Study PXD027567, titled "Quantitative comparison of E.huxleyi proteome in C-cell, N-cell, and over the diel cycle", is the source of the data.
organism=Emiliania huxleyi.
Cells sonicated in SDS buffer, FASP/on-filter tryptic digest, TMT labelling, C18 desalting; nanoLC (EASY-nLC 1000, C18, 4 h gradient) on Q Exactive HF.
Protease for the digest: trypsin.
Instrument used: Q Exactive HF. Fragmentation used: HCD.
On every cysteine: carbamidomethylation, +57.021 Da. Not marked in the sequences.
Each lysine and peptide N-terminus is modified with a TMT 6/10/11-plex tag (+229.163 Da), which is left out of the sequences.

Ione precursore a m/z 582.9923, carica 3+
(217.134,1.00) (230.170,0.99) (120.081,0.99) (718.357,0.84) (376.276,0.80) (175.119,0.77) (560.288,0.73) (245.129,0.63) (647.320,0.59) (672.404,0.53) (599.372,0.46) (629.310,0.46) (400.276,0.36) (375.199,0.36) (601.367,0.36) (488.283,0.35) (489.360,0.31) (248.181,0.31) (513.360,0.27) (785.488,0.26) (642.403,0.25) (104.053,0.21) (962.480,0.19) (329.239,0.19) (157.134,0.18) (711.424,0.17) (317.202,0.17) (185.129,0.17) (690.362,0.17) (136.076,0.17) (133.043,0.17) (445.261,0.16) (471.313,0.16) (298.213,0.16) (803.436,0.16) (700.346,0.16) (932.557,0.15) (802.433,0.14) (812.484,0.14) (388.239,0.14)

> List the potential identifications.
{"SAGDSAPFLALLAER": "almost certain, 99%"}

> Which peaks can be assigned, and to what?
int. PF-CO at 217.13, intact tag at 230.17, imm(F) at 120.08, b6+ at 718.36, y1+ at 175.12, b4+ at 560.29, int. PF at 245.13, b5+ at 647.32, y6+ at 672.40, b5-H2O+ at 629.31, y3+ at 375.20, y5+ at 601.37, y4+ at 488.28, y7+ at 785.49, b8+ at 962.48, int. LA-CO at 157.13, b1+ at 317.20, int. LA at 185.13, a6+ at 690.36, b3+ at 445.26, int. LAL at 298.21, b6-H2O+ at 700.35, y8+ at 932.56, b2+ at 388.24

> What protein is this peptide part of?
O-methyltransferase (EHUX00137_LOCUS27658, A0A7S3SX12), residues 357 to 371 (other genes whose proteins hold it: 1).